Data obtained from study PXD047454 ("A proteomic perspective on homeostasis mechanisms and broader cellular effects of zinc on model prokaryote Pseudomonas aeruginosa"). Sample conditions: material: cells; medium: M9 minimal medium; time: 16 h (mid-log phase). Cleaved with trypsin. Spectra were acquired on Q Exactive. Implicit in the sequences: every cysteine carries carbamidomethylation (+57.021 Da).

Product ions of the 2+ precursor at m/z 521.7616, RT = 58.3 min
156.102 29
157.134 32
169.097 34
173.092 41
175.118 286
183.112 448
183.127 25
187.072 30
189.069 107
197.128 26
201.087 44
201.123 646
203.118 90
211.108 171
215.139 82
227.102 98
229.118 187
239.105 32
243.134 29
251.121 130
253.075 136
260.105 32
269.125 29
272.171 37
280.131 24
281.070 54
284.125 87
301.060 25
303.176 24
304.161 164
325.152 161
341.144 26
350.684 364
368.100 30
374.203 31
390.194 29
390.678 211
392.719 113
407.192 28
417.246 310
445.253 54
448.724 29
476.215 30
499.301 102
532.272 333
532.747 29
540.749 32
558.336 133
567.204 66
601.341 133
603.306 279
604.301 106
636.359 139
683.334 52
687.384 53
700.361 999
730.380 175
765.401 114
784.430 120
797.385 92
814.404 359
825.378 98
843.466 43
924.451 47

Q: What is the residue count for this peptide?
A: Residues: 9.

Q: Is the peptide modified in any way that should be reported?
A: No, there is none to report.

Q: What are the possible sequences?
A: EVNPADIER (almost certain)

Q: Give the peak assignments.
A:
169.097,PA internal
175.118,y1
187.072,AD internal
201.123,a2
211.108,b2-H2O
215.139,IE-CO internal
229.118,b2
243.134,IE internal
284.125,PAD internal
304.161,y2
325.152,b3-H2O
350.684,y6++
417.246,y3
448.724,y8-NH3++
532.272,y4
603.306,y5
683.334,y6-NH3
700.361,y6
814.404,y7

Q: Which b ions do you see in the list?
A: b2.

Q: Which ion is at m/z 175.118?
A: The annotation at m/z 175.118 is y1, which stands for the last residue (R), charge 1+.

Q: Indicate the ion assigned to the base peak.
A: At m/z 700.361 the ion is y6, which denotes the last 6 residues (PADIER), charge 1+.